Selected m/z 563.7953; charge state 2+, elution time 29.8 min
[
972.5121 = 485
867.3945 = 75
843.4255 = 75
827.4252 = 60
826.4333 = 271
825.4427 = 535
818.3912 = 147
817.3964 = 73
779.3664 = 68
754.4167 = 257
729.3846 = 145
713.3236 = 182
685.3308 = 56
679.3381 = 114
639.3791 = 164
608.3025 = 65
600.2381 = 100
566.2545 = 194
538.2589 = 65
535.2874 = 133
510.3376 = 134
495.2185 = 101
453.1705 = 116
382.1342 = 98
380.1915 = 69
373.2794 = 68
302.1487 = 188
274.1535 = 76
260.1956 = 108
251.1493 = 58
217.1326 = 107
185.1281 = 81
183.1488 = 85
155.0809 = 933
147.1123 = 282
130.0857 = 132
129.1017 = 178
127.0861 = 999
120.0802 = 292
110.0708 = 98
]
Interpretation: GPFADEHLLK (prob. 99%)
Chemical formula: C52H79N13O15
Theoretical neutral mass: 1125.5819 Da
Precursor error: -5.2 ppm
Intensity explained: 71%
Observed mass: 1125.576 Da
Matched peaks:
immonium H 110.0708
immonium F 120.0802
a2 127.0861
y1-H2O 129.1017
y1-NH3 130.0857
y1 147.1123
b2 155.0809
int. HL 251.1493
y2 260.1956
a3 274.1535
b3 302.1487
y3 373.2794
int. EHL 380.1915
int. DEH 382.1342
int. ADEH 453.1705
int. DEHL 495.2185
y4 510.3376
y9^2 535.2874
y5 639.3791
y7 825.4427
b8 867.3945
y8 972.5121

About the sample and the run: The protein sample was treated with trypsin for digestion. Acquisition details: instrument Orbitrap Exploris 480, fragmentation HCD.